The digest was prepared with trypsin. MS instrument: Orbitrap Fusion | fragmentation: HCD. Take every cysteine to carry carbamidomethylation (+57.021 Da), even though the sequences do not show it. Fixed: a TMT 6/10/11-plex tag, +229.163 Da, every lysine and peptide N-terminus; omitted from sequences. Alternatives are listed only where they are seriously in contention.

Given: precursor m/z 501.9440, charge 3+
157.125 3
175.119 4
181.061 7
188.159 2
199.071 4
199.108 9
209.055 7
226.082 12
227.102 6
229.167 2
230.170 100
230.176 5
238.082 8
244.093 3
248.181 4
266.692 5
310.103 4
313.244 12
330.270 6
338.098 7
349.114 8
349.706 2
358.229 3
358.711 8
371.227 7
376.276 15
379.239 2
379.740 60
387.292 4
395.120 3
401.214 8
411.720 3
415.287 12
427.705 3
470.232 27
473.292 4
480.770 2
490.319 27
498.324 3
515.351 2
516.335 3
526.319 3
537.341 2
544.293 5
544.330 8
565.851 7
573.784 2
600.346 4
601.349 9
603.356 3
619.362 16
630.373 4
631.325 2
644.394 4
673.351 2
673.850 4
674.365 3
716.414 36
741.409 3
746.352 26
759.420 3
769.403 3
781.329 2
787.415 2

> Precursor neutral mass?
Computed: 1502.810 Da. Method: (m/z − 1.00728) × 3.

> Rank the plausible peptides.
QGESDPERK
Confidence in the match: 0.99

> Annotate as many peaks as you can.
tag ion = 230.17; y2^2+ = 266.69; b1 = 358.23; y4-NH3^2+ = 371.23; y1 = 376.28; y4^2+ = 379.74; y6^2+ = 480.77; y2-NH3 = 515.35; b3 = 544.29; b4 = 631.33; y3-NH3 = 644.39; b5 = 746.35

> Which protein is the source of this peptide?
Cullin-3 (Cul3, B5DF89), residues 681 to 689.

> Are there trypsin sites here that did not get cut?
The enzyme failed to cut after R8, giving a count of 1.

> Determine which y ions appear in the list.
y1, y2, y4 and y6.